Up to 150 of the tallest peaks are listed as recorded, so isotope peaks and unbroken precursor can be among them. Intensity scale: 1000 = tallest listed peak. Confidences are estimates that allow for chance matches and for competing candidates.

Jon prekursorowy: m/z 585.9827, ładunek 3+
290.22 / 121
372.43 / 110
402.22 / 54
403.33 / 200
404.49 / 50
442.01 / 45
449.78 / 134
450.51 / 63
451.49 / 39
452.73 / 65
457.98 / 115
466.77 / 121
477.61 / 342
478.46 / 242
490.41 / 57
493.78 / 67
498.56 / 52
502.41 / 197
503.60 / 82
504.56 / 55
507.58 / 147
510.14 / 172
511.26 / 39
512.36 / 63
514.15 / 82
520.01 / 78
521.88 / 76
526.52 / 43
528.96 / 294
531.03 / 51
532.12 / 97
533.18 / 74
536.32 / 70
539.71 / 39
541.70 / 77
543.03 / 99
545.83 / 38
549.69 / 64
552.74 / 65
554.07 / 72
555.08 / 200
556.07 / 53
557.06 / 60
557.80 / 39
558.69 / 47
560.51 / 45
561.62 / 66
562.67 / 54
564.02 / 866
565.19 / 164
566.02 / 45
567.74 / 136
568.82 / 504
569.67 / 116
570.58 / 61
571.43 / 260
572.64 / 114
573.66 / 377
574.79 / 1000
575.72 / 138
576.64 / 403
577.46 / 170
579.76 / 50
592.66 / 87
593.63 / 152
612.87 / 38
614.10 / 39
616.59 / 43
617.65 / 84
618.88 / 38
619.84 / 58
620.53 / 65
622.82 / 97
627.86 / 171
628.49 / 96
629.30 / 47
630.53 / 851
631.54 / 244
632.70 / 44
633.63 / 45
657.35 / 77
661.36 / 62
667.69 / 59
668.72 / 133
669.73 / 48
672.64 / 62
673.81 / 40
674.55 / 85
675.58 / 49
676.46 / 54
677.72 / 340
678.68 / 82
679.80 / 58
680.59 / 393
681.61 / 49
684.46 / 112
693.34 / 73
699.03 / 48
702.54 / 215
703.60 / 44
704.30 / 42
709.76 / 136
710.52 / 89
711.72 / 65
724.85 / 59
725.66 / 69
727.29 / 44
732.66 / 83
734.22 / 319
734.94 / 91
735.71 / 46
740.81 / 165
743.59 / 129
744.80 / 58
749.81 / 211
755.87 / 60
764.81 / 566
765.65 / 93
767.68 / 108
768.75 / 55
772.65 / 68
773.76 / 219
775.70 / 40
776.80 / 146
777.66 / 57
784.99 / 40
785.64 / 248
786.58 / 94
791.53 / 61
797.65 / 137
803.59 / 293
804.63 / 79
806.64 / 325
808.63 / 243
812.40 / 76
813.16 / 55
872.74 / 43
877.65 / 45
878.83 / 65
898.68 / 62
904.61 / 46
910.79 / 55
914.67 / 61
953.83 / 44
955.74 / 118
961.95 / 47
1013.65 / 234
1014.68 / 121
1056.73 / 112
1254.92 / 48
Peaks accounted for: 290.22 is y2 +DR | 403.33 is y3 +L | 502.41 is y4 +V | 573.66 is y5 +A | 630.53 is y6 +G | 743.59 is y7 +L | 372.43 is y7++ | 953.83 is y9 +PI | 477.61 is y9++ | 764.81 is y15++ | 512.36 is b5 | 732.66 is b7 +YG | 803.59 is b8 +A | 1013.65 is b10 +PI | 507.58 is b10++ | 564.02 is b11++ +L | 592.66 is b12++ +G | 1254.92 is b13 +A | 677.72 is b14++ +V | 734.22 is b15++ +L | 555.08 is b11-H2O++ | 668.72 is b14-H2O++ | 404.49 is y3 M+1 | 503.60 is y4 M+1 | 631.54 is y6 M+1 | 804.63 is b8 M+1 | 1014.68 is b10 M+1
Shortlist: {"EVPGEYGAPILGAVLDR": "very strong, 99%"}
Calculated monoisotopic mass: 1754.9203 Da | Intensity explained: 33% | Bond coverage: 10 of 16 | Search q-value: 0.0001 | Residues the ladder does not order: E1-V2, P3-E5, Y6-G7, P9-I10, D16-R17

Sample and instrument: Sample species: Selaginella moellendorffii. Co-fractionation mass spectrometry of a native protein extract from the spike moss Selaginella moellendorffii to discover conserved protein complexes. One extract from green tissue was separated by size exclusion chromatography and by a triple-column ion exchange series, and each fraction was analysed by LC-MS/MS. Sample details: run type: fraction series; material: green tissue; extract: native protein extract, size exclusion chromatography; fraction: SEC fraction 26. Digestion of the proteins employed trypsin. The mass spectrometer was Orbitrap Fusion Lumos. Fragment masses are of low resolution, good to about 0.5 m/z.